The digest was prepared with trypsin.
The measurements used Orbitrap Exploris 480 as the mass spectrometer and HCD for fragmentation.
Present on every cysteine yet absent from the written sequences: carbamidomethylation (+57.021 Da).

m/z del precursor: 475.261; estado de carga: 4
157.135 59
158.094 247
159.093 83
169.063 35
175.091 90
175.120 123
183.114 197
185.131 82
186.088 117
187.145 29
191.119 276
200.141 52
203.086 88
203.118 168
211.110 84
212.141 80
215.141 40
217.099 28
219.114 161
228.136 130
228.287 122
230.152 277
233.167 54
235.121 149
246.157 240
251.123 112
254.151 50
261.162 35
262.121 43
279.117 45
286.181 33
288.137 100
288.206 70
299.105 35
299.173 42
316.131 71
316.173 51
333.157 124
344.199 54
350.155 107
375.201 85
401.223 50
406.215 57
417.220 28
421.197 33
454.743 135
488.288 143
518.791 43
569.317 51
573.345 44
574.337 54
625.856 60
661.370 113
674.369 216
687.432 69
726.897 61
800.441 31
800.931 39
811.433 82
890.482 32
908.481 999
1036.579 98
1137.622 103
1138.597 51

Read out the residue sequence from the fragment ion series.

The precursor ion (m/z 475.261, charge 4+) has a neutral mass of 1897.015 Da.

y-ion ladder, read starting at the C-terminus, from H2O plus a proton (19.018):
y1 175.120: +156.102 = R
y2 246.157: +71.037 = A
y3 375.201: +129.044 = E
y4 488.288: +113.087 = L/I
y5 674.369: +186.081 = W
y6 811.433: +137.064 = H
y7 908.481: +97.048 = P
y8 1036.579: +128.098 = K
y9 1137.622: +101.043 = T
Going from the last y ion to the whole peptide (MH+): 760.40 = a stretch of undetermined residues

b ions in order from the N-terminus, measured from a proton (1.007):
b2 228.136: +227.129 = tentatively A + R, or L/I + N, or Q + V, order unknown
b3 299.173: +71.037 = A

Across the two ladders, b 299.173 to the complement of y 1137.622: 462.23 = a stretch of undetermined residues

Result: [227.129]A[462.23]TKPHWLEAR, incomplete where a mass is shown. Mass does not tell L from I, so L stands for either.

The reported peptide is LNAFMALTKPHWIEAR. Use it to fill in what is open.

227.129: LN, 227.127 by calculation
462.23: FMAL, 462.230 by calculation
The peptide's calculated mass is 1897.003 Da.

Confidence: firm, 99%
Annotation: 175.120 y1; 246.157 y2; 375.201 y3; 488.288 y4; 674.369 y5; 811.433 y6; 406.215 y6++; 908.481 y7; 454.743 y7++; 1036.579 y8; 518.791 y8++; 1137.622 y9; 569.317 y9++; 625.856 y10++; 661.370 y11++; 726.897 y12++; 800.441 y13++; 228.136 b2; 299.173 b3; 158.094 y1-NH3; 211.110 b2-NH3; 200.141 a2; 157.135 int. AL-CO; 175.091 int. MA-CO; 185.131 int. AL; 186.088 int. NA; 187.145 int. LT-CO; 191.119 int. AF-CO; 203.086 int. MA; 212.141 int. TK-H2O; 215.141 int. LT; 219.114 int. AF; 230.152 int. TK; 235.121 int. PH; 251.123 int. FM-CO; 279.117 int. FM; 316.173 int. MAL; 333.157 int. NAF; 350.155 int. AFM; 417.220 int. MALT; 159.093 W immonium